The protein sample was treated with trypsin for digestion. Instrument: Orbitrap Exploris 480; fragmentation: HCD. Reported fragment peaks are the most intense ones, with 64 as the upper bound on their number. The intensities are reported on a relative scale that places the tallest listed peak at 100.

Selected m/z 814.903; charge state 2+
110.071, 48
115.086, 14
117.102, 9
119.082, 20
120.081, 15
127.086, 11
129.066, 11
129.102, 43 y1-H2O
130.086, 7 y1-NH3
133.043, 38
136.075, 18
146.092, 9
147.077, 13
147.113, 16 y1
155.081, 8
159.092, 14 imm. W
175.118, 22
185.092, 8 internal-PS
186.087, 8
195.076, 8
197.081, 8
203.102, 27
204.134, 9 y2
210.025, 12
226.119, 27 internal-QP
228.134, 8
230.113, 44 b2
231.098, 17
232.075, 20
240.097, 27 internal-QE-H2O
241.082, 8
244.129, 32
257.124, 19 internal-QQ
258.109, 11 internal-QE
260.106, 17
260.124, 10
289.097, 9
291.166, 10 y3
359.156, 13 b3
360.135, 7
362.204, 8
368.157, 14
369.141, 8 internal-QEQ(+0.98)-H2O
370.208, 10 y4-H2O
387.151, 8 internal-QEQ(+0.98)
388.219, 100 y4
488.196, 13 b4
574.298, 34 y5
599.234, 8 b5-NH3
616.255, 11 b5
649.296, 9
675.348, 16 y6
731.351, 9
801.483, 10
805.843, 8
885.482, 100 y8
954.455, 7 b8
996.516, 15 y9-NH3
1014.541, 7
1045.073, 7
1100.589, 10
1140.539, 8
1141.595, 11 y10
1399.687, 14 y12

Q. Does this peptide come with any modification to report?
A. Yes, it has deamidation on Q4.

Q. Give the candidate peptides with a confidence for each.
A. TQEQ(+0.98)QQPLTWPSGK - very likely

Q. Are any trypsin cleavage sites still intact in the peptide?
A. No missed cleavages.